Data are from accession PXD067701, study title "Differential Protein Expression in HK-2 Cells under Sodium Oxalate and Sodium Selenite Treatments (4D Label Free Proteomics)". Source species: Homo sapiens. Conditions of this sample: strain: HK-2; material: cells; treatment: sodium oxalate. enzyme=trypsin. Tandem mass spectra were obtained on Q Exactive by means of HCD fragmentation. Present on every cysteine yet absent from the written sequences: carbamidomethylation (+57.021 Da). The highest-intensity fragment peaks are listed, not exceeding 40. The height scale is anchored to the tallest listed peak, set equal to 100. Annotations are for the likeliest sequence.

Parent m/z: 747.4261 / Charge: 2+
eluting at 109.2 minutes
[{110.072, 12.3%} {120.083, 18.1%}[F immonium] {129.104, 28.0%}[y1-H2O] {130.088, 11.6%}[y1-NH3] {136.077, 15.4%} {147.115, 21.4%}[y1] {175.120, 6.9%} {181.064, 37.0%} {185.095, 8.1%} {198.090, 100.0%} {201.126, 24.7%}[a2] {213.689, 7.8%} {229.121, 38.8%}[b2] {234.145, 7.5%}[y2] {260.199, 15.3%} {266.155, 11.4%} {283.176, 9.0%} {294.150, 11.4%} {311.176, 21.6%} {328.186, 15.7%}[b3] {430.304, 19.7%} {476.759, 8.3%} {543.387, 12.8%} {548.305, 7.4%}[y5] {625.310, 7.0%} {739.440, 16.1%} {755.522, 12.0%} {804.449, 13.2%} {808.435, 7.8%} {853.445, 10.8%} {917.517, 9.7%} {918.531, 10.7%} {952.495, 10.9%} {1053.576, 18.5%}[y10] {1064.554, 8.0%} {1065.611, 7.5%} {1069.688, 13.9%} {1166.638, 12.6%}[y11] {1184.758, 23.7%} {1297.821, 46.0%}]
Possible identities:
1) DIVLGTSFLSINSK: strong, 90%
Chemical formula: C67H112N16O22 | Backbone bonds with an ion: 6 of 13 | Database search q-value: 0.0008 | Species: Homo sapiens | Order not shown by the fragments: D1-I2, G5-L9, S10-N12